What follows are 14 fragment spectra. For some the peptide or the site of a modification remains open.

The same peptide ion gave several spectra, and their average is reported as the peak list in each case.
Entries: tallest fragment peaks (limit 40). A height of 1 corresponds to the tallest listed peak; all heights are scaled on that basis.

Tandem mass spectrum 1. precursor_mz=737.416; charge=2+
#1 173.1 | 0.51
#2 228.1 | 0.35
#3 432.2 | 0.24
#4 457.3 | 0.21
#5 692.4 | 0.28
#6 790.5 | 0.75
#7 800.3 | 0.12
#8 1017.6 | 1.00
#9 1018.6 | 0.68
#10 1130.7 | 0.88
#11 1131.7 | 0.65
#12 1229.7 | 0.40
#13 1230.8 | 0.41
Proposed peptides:
1. FPVLNLVQMSAVR (confidence 90%)
Peak identities: {"432.2": "y4", "457.3": "b4", "790.5": "y7", "1017.6": "y9", "1018.6": "y9 M+1", "1130.7": "y10", "1131.7": "y10 M+1", "1229.7": "y11"}

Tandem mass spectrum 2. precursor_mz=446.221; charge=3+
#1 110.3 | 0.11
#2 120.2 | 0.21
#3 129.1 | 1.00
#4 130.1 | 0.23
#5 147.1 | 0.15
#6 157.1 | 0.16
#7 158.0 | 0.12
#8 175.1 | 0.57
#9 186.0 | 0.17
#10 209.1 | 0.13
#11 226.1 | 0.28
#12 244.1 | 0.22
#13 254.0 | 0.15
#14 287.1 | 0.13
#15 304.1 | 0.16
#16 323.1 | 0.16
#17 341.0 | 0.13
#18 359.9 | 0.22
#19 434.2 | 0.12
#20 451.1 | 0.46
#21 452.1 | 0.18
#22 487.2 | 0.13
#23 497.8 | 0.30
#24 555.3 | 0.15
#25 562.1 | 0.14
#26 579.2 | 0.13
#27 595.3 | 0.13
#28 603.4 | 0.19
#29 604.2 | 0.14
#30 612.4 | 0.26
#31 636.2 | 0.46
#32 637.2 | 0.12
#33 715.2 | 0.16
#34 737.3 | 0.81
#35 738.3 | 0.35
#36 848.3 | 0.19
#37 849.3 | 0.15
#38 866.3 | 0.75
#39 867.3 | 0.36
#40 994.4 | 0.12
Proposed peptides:
1. INDKETGQFER (confidence 99%)
Peak identities: {"157.1": "y1-18", "175.1": "y1", "226.1": "y3^2+", "287.1": "y2-17", "304.1": "y2", "434.2": "y3-17 or y7^2+", "451.1": "y3", "452.1": "y3 M+1", "497.8": "y8^2+", "555.3": "y9^2+", "562.1": "y4-17", "579.2": "y4", "603.4": "y10-18^2+", "612.4": "y10^2+", "636.2": "y5", "637.2": "y5 M+1", "737.3": "y6", "738.3": "y6 M+1", "848.3": "y7-18", "866.3": "y7", "867.3": "y7 M+1", "994.4": "y8"}

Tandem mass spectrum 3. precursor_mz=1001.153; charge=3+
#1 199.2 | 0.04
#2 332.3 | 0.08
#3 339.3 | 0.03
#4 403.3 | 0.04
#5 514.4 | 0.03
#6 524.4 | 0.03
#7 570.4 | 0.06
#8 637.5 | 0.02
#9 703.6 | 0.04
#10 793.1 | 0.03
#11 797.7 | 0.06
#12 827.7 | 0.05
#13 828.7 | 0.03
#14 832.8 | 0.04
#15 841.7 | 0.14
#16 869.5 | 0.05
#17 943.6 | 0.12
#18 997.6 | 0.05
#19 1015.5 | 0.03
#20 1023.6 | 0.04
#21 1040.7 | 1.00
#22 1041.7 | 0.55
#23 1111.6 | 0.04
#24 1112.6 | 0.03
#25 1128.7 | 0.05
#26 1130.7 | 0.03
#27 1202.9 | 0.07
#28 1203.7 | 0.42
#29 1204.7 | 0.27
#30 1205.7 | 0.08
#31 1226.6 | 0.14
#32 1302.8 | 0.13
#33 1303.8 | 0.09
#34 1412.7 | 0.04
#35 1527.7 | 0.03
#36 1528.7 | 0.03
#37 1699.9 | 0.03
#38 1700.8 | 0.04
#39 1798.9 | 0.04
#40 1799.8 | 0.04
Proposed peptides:
1. HLVYGPSDQNDWDTAVYPGIANAIASAR (confidence 90%)
Peak identities: {"332.3": "b3-18", "841.7": "b15-18^2+", "869.5": "b8", "943.6": "y10", "997.6": "b9", "1023.6": "y11-17", "1040.7": "y11", "1041.7": "y11 M+1", "1111.6": "b10", "1112.6": "b10 M+1", "1203.7": "y12", "1204.7": "y12 M+1", "1226.6": "b11", "1302.8": "y13", "1303.8": "y13 M+1", "1412.7": "b12", "1527.7": "b13", "1528.7": "b13 M+1", "1699.9": "b15", "1700.8": "b15 M+1", "1798.9": "b16", "1799.8": "b16 M+1"}

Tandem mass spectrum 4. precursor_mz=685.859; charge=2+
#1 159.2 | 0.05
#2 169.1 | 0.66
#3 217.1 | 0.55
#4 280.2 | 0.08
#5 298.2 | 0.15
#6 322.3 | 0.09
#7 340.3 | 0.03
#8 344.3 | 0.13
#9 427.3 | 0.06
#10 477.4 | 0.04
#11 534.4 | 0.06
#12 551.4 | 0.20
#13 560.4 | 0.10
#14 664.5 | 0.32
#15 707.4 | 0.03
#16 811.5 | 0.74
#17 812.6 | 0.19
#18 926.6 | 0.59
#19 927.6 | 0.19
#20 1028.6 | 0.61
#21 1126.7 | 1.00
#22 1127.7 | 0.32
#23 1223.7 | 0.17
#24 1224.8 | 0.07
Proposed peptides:
1. FPVTDFLQTFR (confidence 99%)
Peak identities: {"217.1": "a2", "322.3": "y2", "344.3": "b3", "427.3": "b4-18", "534.4": "y4-17", "551.4": "y4", "560.4": "b5", "664.5": "y5", "707.4": "b6", "811.5": "y6", "812.6": "y6 M+1", "926.6": "y7", "927.6": "y7 M+1", "1126.7": "y9", "1127.7": "y9 M+1", "1223.7": "y10", "1224.8": "y10 M+1"}

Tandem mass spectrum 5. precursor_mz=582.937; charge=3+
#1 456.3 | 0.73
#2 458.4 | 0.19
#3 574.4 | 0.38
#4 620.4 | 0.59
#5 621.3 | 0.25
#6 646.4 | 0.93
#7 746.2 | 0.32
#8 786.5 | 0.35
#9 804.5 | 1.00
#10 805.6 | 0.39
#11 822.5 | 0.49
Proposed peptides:
1. FGHN(+0.98)EIDEPSFTQPK (confidence 45%)
2. FGHNEIDEPSFTQ(+0.98)PK (confidence 15%)
3. something unlisted (confidence 40%)
Peak identities (first sequence): {"458.4": "y8-18^2+", "620.4": "y5", "621.3": "y5 M+1", "804.5": "y7", "805.6": "y7 M+1"}

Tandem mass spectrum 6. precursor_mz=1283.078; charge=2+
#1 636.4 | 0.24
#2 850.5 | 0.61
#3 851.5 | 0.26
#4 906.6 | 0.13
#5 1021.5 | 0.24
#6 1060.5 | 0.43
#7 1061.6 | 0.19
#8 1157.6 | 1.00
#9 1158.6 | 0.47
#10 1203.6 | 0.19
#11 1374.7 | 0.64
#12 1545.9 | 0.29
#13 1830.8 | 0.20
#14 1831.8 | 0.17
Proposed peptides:
1. FPASNFAGNDGLC(+57.02)GPPLGEC(+57.02)QASAK (confidence 90%)
Peak identities: {"636.4": "a6", "850.5": "y8", "851.5": "y8 M+1", "906.6": "b9", "1021.5": "b10", "1060.5": "y10 or b11-18", "1157.6": "y11", "1158.6": "y11 M+1", "1374.7": "y13", "1830.8": "y18", "1831.8": "y18 M+1"}

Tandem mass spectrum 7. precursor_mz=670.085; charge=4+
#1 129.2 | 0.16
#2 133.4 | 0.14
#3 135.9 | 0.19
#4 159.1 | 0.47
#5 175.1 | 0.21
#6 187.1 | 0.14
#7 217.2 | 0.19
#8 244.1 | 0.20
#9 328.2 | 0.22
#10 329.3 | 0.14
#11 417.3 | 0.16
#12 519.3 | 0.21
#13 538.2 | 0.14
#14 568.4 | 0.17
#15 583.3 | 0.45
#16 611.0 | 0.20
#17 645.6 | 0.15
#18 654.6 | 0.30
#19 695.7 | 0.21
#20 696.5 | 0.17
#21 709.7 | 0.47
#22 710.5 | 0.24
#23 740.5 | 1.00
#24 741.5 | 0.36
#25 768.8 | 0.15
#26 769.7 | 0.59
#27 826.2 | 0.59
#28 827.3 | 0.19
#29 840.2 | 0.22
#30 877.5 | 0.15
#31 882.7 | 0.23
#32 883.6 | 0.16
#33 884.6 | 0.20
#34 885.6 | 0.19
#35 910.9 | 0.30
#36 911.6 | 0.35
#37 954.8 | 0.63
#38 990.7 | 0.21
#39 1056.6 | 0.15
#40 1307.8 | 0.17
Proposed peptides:
1. GHGM(+15.99)LAPFTAGWQSN(+0.98)DLHPLIIER (confidence 90%)
Peak identities: {"159.1": "imm. W", "175.1": "y1", "417.3": "y3", "583.3": "b6", "611.0": "y10^2+", "654.6": "y11^2+", "740.5": "y6", "741.5": "y6 M+1", "840.2": "y14^2+", "877.5": "y7", "990.7": "y8", "1056.6": "b11", "1307.8": "y11"}

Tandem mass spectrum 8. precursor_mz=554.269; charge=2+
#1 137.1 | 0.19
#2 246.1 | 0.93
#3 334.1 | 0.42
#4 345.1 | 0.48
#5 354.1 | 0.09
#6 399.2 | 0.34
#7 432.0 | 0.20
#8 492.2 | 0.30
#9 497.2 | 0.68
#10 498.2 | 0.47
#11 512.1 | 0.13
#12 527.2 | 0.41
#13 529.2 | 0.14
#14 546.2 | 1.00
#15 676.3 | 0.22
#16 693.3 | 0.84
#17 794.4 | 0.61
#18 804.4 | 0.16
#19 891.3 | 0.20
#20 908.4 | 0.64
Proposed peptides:
1. GYLNDPEATK (confidence 60%)
2. something unlisted (confidence 40%)
Peak identities: {"334.1": "b3"}

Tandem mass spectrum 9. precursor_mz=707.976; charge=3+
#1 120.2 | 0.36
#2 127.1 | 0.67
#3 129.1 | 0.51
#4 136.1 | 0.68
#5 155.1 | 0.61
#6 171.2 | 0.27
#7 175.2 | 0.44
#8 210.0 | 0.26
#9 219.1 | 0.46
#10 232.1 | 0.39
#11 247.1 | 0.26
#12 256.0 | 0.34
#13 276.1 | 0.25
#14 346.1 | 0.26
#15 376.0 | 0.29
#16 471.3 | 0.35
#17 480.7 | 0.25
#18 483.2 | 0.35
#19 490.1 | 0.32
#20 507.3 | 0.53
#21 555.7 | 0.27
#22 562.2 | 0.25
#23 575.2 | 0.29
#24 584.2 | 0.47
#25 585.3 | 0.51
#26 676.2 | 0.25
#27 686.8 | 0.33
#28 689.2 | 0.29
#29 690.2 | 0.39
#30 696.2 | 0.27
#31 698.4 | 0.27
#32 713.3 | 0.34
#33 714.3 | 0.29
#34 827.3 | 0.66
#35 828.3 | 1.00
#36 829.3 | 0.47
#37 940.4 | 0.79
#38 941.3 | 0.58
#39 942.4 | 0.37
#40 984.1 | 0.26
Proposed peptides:
1. GPTDSYQ(+0.98)M(+15.99)N(+0.98)GIINETHNGR (confidence 80%)
2. GPTDSYQ(+0.98)M(+15.99)NGIIN(+0.98)ETHNGR (confidence 5%)
Peak identities (first sequence): {"127.1": "a2", "136.1": "imm. Y", "155.1": "b2", "175.2": "y1", "232.1": "y2", "256.0": "b3", "346.1": "y3", "483.2": "y4", "555.7": "y10^2+ or y14^3+", "584.2": "y5", "686.8": "y12^2+", "689.2": "y18^3+", "696.2": "y6-17 or b13-18^2+", "713.3": "y6", "827.3": "y7", "940.4": "y8", "941.3": "y8 M+1"}

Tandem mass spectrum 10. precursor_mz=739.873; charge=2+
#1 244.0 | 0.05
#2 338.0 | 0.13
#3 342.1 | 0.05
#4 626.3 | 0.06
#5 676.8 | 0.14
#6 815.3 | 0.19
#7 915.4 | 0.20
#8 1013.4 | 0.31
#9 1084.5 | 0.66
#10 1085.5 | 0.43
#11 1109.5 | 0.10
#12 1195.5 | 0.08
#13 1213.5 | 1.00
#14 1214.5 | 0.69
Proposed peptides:
1. KHEAVVNEFYSR (confidence 90%)
Peak identities: {"244.0": "y2-18", "815.3": "y6", "1013.4": "y8", "1084.5": "y9", "1085.5": "y9 M+1", "1195.5": "y10-18", "1213.5": "y10", "1214.5": "y10 M+1"}

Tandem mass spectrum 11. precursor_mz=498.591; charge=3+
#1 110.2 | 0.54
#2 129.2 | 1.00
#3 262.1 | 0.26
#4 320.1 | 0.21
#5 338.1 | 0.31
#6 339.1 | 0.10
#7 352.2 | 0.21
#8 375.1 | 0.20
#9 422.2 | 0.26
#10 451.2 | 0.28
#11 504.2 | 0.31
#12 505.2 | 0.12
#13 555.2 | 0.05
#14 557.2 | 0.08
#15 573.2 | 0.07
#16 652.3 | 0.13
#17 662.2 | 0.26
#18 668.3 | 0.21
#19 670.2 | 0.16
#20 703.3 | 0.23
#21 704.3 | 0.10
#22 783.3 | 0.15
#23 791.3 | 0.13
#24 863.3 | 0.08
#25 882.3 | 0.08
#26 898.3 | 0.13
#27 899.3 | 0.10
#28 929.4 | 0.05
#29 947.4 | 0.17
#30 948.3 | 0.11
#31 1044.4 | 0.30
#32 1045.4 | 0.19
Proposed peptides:
1. HAQLPDEAKELDK (confidence 99%)
Peak identities: {"262.1": "y2", "320.1": "b3-17", "352.2": "y6^2+", "375.1": "y3", "422.2": "a4", "504.2": "y4", "505.2": "y4 M+1", "662.2": "b6", "670.2": "y12-17^2+ or y12-18^2+", "703.3": "y6", "704.3": "y6 M+1", "791.3": "b7", "929.4": "y8-18", "947.4": "y8", "948.3": "y8 M+1", "1044.4": "y9", "1045.4": "y9 M+1"}

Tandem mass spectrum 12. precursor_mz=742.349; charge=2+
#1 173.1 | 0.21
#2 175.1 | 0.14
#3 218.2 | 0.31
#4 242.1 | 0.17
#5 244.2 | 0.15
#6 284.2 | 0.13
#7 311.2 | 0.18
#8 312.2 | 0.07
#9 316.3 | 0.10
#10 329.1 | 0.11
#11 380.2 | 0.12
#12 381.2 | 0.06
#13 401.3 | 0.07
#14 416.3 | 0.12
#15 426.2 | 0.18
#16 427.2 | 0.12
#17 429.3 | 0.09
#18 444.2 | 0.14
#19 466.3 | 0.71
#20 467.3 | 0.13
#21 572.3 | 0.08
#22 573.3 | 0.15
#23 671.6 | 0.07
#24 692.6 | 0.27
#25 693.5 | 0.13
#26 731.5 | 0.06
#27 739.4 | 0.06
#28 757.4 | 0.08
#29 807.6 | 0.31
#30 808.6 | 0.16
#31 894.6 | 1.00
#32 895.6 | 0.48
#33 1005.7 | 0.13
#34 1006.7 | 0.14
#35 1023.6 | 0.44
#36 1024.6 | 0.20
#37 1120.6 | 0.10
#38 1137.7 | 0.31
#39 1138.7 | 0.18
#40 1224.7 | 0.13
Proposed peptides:
1. GDSSNESDLLFTAK (confidence 99%)
Peak identities: {"173.1": "b2", "218.2": "y2", "242.1": "b3-18", "329.1": "b4-18", "444.2": "b5-17", "466.3": "y4", "467.3": "y4 M+1", "572.3": "b6-18", "573.3": "b6-17", "692.6": "y6", "693.5": "y6 M+1", "807.6": "y7", "808.6": "y7 M+1", "894.6": "y8", "895.6": "y8 M+1", "1005.7": "y9-18", "1006.7": "y9-17", "1023.6": "y9", "1024.6": "y9 M+1", "1120.6": "y10-17", "1137.7": "y10", "1138.7": "y10 M+1", "1224.7": "y11"}

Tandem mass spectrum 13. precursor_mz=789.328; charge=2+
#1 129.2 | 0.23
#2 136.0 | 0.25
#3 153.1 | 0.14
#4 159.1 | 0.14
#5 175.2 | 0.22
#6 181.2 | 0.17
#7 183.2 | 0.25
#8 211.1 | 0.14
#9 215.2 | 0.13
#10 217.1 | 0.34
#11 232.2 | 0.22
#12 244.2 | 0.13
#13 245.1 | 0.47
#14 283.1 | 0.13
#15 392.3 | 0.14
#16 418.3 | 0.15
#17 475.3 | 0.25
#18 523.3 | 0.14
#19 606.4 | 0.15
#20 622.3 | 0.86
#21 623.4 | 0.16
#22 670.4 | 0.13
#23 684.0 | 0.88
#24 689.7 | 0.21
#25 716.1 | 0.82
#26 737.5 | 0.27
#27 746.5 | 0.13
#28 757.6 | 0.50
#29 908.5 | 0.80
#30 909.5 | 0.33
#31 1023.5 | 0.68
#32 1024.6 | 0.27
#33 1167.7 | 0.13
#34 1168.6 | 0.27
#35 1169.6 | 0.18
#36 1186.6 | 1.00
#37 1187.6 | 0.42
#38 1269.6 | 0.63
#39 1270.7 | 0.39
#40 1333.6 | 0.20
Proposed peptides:
1. FPM(+15.99)YDGNDFGWGR (confidence 99%)
Peak identities: {"136.0": "imm. Y", "159.1": "imm. W", "175.2": "y1", "215.2": "y2-17", "217.1": "a2", "232.2": "y2", "245.1": "b2", "392.3": "b3", "418.3": "y3", "475.3": "y4", "622.3": "y5", "623.4": "y5 M+1", "670.4": "b5", "716.1": "y12^2+", "737.5": "y6", "908.5": "y8", "909.5": "y8 M+1", "1023.5": "y9", "1024.6": "y9 M+1", "1168.6": "y10-18", "1186.6": "y10", "1187.6": "y10 M+1", "1333.6": "y11"}

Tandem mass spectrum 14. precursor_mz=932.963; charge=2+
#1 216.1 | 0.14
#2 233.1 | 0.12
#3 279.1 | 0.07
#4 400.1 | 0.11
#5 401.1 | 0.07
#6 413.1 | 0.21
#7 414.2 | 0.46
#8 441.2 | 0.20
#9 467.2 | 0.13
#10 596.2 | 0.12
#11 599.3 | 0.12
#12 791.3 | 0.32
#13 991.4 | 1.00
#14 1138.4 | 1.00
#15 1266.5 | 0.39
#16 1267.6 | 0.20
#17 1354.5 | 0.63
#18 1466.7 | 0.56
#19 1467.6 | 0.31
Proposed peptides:
1. GEIVLSQFSLDNSWNR (confidence 90%)
Peak identities: {"599.3": "b6", "791.3": "y6", "991.4": "y8", "1138.4": "y9", "1266.5": "y10", "1267.6": "y10 M+1", "1466.7": "y12", "1467.6": "y12 M+1"}

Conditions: Taxonomy: Zea mays. The data were collected using HCD fragmentation. Expect fragment mass errors of up to 0.5 m/z.